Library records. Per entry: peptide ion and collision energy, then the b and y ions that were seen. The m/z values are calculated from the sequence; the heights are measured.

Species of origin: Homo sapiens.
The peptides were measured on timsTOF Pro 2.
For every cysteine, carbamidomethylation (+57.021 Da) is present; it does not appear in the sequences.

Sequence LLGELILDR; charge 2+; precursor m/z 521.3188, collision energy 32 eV
403.23 45 y3+
413.24 36 b4+
516.31 65 y4+
526.32 43 b5+
629.40 100 y5+
758.44 34 y6+
815.46 88 y7+
928.55 60 y8+

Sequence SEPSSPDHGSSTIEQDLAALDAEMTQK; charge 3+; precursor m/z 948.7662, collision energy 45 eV
376.22 55 y3+
468.23 8 y8++
488.20 93 b5+
507.26 39 y4+
636.30 50 y5+
641.78 78 b13++
706.30 57 b14++
707.34 50 y6+
822.37 94 y7+
827.84 61 b16++
919.91 28 b18++
935.45 73 y8+
1006.49 53 y9+
1077.52 100 y10+
1105.00 8 b22++
1169.47 34 b12+
1190.61 44 y11+
1266.08 54 y24++
1282.55 22 b13+
1654.68 39 b16+

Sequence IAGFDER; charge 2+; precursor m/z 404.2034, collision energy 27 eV
304.16 25 y2+
419.19 12 y3+
566.26 11 y4+
623.28 74 y5+
694.32 100 y6+

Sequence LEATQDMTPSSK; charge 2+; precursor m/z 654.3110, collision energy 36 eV
243.13 36 b2+
314.17 59 b3+
418.23 100 y4+
519.28 63 y5+
543.28 47 b5+
650.32 66 y6+
658.30 17 b6+
765.34 51 y7+
890.39 74 b8+
893.40 55 y8+
987.45 10 b9+
994.45 82 y9+
1065.49 83 y10+
1161.51 44 b11+
1194.53 47 y11+

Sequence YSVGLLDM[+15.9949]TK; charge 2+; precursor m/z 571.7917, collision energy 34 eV
248.16 51 y2+
395.20 37 y3+
407.19 14 b4+
510.22 21 y4+
520.28 51 b5+
623.31 55 y5+
736.39 60 y6+
748.39 39 b7+
793.41 100 y7+
892.48 21 y8+
979.51 45 y9+